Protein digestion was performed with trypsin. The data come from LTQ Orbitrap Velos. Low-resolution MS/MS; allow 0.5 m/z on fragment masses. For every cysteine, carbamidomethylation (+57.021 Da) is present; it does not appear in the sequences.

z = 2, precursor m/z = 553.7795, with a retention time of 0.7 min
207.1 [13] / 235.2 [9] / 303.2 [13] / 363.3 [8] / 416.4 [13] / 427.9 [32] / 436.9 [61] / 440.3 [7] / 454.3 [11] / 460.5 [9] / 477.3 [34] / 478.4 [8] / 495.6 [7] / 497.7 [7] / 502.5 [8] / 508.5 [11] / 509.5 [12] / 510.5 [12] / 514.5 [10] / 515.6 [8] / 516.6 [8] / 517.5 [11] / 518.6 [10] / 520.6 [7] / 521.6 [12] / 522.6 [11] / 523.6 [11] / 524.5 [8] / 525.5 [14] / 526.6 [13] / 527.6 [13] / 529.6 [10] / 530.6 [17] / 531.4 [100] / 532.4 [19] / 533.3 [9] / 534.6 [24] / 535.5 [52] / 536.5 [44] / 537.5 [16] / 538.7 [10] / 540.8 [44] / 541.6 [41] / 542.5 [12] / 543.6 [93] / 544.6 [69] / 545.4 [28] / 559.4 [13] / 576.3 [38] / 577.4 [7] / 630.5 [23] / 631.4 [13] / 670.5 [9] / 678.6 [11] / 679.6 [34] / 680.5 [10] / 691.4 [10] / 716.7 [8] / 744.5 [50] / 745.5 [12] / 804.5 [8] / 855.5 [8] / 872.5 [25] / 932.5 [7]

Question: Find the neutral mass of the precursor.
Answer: The expression (m/z − 1.00728) × 2 evaluates to 1105.544 Da.

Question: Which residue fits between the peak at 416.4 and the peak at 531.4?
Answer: Gap 115.0: aspartate (D), residue mass 115.0.

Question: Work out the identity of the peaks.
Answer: 207.1 [a2], 235.2 [b2], 303.2 [y2], 363.3 [b3], 416.4 [y3], 436.9 [y7(2+)], 477.3 [b4], 478.4 [b4 13C], 510.5 [y8(2+)], 531.4 [y4], 532.4 [y4 13C], 559.4 [b5-NH3], 576.3 [b5], 577.4 [b5 13C], 630.5 [y5], 691.4 [b6], 744.5 [y6], 745.5 [y6 13C], 804.5 [b7], 855.5 [y7-NH3], 872.5 [y7], 932.5 [b8]

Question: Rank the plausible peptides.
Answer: SFQNVDLQR - near certain

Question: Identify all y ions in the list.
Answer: y2, y3, y4, y5, y6, y7 and y8.

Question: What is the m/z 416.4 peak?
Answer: Peak at m/z 416.4, assigned y3: the last 3 residues (LQR), charge 1+.

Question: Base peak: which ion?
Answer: What appears at m/z 531.4 is y4, namely the last 4 residues (DLQR), charge 1+.